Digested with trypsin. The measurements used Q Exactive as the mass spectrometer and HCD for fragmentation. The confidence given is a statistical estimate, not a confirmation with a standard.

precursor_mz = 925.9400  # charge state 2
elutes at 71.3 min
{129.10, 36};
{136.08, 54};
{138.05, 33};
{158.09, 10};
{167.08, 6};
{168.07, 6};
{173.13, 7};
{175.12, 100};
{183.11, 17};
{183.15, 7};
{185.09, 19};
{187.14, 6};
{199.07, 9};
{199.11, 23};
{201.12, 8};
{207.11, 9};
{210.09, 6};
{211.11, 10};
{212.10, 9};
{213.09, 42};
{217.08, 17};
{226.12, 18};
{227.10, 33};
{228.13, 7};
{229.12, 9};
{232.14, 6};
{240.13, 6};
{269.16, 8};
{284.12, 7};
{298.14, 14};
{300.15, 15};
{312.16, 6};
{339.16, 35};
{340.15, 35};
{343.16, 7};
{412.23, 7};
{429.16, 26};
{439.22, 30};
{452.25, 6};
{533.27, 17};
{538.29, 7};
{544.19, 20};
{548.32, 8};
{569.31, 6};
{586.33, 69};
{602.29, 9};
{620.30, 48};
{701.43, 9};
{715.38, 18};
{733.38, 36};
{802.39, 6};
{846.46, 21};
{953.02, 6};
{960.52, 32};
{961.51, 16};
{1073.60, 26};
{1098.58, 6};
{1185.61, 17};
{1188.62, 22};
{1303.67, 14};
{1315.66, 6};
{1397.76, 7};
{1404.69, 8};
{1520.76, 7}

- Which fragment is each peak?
  * 175.12 = y1+
* 533.27 = y5+
* 620.30 = y6+
* 733.38 = y7+
* 846.46 = y8+
* 960.52 = y9+
* 1073.60 = y10+
* 1188.62 = y11+
* 1303.67 = y12+
* 1404.69 = y13+
* 158.09 = y1-NH3+
* 602.29 = y6-H2O+
* 715.38 = y7-H2O+
* 207.11 = a2+
* 343.16 = internal DLN
* 429.16 = internal PDTD
* 544.19 = internal PDTDD

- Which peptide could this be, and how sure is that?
  * FSPDTDDLNLLSSGVDR 99%

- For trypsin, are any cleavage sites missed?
  Count: 0.

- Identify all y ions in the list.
  y1, y5, y6, y7, y8, y9, y10, y11, y12 and y13.

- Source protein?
  Complement C3 (C3, A0A6I9IV73), residues 1412 to 1428.

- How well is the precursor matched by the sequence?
  The theoretical value, m/z 925.9420, yields a relative error of -2.1 ppm.